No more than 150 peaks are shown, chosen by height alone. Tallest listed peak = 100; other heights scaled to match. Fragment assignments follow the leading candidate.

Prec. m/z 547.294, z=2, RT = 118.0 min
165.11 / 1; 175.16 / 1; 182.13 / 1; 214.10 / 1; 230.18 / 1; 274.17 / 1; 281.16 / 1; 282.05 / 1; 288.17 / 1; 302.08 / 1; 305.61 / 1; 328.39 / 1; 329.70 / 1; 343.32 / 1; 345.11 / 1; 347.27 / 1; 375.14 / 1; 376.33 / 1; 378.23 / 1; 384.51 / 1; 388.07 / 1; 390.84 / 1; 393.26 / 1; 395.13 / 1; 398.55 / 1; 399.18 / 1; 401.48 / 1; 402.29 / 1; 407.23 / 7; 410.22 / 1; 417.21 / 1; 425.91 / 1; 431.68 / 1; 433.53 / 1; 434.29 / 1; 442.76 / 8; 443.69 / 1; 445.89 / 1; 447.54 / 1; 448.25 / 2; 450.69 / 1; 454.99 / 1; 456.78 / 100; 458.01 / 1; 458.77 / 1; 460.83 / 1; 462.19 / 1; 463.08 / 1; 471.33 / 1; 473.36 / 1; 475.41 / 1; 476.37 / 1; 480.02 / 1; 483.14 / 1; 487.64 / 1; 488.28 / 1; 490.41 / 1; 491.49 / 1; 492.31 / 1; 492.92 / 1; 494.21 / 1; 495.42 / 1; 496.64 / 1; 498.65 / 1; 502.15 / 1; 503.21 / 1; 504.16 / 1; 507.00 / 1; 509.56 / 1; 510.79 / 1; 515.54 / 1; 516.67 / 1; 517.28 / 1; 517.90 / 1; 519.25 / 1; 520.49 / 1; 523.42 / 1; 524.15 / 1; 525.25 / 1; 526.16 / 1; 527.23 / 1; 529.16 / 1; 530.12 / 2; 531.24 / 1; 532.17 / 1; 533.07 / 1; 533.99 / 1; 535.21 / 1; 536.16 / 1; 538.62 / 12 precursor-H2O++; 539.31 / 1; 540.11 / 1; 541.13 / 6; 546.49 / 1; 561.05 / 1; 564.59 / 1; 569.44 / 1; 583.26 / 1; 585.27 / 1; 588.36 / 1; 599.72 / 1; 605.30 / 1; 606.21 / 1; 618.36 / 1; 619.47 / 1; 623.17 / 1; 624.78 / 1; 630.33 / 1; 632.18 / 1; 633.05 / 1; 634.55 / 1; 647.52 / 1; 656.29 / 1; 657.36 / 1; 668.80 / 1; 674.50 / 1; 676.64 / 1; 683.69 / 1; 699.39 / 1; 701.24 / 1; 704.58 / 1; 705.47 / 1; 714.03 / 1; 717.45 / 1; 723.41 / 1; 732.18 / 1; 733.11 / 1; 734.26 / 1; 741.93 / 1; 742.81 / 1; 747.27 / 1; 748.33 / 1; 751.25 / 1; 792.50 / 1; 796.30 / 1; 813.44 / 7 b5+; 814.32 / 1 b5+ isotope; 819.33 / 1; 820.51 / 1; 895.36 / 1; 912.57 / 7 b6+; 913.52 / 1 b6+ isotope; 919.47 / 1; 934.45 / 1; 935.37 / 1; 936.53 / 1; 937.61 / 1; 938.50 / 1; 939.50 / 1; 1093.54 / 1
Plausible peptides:
* [+229.1629]-LQNNNVY | 75%
* other | 25%

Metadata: Sampled organism(s): Rattus norvegicus. Experimental condition: strain: Han Wistar (RjHan:WI); time: 12 weeks on diet; diet: CDAA and CSAA animals mixed in one TMT plex. The protease here was trypsin. Spectra were acquired by CID fragmentation; the instrument was Orbitrap Fusion Lumos. The fragment scans are low resolution (about ±0.5 m/z).